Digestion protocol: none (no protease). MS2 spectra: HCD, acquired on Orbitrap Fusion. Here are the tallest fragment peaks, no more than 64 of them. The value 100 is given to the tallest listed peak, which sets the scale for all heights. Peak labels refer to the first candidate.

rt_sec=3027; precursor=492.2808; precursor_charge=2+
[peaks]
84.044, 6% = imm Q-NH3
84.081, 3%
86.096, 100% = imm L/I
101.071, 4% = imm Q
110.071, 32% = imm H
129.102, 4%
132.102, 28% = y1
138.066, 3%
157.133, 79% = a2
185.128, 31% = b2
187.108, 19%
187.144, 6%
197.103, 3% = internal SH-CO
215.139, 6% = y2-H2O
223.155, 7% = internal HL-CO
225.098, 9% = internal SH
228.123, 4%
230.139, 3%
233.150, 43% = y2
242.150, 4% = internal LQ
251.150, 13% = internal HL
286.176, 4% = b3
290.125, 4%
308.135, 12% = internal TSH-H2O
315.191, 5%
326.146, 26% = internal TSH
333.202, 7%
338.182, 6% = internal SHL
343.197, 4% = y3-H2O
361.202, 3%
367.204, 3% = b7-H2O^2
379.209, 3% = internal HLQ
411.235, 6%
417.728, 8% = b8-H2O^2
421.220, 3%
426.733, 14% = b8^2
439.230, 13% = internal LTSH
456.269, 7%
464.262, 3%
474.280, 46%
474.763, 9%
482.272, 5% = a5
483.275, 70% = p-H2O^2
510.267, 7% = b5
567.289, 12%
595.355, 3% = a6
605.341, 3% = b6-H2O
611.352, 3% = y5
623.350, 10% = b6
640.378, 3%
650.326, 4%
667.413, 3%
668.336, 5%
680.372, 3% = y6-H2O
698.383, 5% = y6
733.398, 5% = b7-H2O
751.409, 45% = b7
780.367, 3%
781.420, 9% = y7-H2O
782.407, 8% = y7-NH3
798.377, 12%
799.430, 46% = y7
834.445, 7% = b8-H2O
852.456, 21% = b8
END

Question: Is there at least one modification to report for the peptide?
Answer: No reportable modification.

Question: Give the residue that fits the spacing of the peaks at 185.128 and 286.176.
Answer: Observed 101.048, residue mass 101.048, matched to threonine (T).

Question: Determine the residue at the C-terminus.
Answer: It is leucine or isoleucine (L/I).

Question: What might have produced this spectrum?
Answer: ALTSHLQTL
Assignment confidence: secure, 99%